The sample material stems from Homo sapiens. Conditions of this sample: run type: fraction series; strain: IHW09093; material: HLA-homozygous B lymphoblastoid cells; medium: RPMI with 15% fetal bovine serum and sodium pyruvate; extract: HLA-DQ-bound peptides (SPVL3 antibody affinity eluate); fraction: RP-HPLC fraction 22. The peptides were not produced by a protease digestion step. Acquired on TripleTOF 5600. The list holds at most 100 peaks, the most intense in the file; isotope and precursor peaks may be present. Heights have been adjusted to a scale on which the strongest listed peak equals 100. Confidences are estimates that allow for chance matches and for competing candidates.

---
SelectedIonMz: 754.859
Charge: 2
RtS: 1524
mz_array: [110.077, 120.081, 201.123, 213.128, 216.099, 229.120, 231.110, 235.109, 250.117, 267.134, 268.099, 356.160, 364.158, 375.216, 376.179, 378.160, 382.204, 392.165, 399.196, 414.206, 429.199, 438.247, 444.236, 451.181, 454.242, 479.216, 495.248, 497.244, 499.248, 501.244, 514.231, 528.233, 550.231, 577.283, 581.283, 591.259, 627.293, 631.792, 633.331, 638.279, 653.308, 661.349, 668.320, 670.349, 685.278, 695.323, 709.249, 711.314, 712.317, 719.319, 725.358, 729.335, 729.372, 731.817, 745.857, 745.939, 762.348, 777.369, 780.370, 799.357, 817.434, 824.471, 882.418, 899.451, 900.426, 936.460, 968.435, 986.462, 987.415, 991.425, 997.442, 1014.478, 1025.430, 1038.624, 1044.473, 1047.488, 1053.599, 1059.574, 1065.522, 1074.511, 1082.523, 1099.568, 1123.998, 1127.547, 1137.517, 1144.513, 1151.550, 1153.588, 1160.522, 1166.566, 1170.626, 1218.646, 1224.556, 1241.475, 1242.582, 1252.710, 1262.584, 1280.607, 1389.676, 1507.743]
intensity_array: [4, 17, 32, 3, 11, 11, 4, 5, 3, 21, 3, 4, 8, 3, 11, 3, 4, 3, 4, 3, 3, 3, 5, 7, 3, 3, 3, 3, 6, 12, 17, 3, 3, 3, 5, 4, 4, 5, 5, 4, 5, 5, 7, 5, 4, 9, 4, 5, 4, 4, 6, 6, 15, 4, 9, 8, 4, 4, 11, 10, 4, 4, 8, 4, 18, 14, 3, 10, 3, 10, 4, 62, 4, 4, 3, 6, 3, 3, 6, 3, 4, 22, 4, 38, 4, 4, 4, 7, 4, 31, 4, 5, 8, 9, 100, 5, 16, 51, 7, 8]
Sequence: DINTERPGMLDFT (0.99)
Modifications: none
Explained intensity: 60%
Bond coverage: 9 of 12
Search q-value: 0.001
Protein: Acyl-CoA-binding protein (DBI, P07108)
Location: 39-51
Measured neutral mass: 1507.703 Da
Identified fragments: 267.13 -> y2 | 495.25 -> y4 | 780.37 -> y7 | 936.46 -> y8 | 1065.52 -> y9 | 1166.57 -> y10 | 1280.61 -> y11 | 229.12 -> b2 | 729.34 -> b6 | 1014.48 -> b9 | 1127.55 -> b10 | 1242.58 -> b11 | 1389.68 -> b12 | 695.32 -> b12^2 | 364.16 -> y3-H2O | 762.35 -> y7-H2O | 1047.49 -> y9-H2O | 1262.58 -> y11-H2O | 631.79 -> y11-H2O^2 | 997.44 -> b9-NH3 | 1224.56 -> b11-H2O | 201.12 -> a2 | 1099.57 -> a10 | 745.86 -> parent-H2O^2 | 216.10 -> NT internal | 501.24 -> NTER internal | 514.23 -> PGMLD internal | 120.08 -> imm. F